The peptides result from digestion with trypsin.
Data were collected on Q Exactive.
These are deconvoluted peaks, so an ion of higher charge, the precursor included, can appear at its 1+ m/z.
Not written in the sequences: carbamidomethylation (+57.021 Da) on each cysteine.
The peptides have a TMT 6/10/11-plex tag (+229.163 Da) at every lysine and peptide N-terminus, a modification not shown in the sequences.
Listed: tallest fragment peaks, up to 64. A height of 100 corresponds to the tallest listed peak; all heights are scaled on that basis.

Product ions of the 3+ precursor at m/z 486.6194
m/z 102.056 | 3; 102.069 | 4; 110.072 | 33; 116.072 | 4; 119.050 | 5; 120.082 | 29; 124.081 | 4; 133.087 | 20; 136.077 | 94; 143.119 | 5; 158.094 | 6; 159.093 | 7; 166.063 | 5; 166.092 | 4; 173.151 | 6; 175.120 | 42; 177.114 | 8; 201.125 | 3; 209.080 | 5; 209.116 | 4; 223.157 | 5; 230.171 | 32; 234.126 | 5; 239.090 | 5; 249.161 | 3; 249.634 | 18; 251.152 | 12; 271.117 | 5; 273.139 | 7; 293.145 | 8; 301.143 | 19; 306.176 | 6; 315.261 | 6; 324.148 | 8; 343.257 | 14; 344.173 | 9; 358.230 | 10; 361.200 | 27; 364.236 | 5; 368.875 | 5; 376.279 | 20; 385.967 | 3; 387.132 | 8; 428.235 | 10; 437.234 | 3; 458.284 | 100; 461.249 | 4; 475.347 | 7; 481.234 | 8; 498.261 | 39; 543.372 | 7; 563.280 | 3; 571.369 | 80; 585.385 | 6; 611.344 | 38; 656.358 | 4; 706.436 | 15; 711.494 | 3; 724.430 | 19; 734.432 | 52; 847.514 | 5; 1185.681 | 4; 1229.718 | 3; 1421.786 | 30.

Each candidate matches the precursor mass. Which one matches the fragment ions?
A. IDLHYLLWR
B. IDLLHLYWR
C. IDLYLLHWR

Option C.

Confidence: almost certain, 99%
Peak assignments: 175.120 is y1; 361.200 is y2; 498.261 is y3; 249.634 is y3 2+; 611.344 is y4; 306.176 is y4 2+; 724.430 is y5; 343.257 is b1; 458.284 is b2; 571.369 is b3; 734.432 is b4; 847.514 is b5; 158.094 is y1-NH3; 344.173 is y2-NH3; 481.234 is y3-NH3; 315.261 is a1; 543.372 is a3; 706.436 is a4; 223.157 is internal-LH-CO; 251.152 is internal-LH; 324.148 is internal-HW; 364.236 is internal-LLH; 437.234 is internal-LHW; 110.072 is immonium H; 136.077 is immonium Y; 159.093 is immonium W; 230.171 is tag ion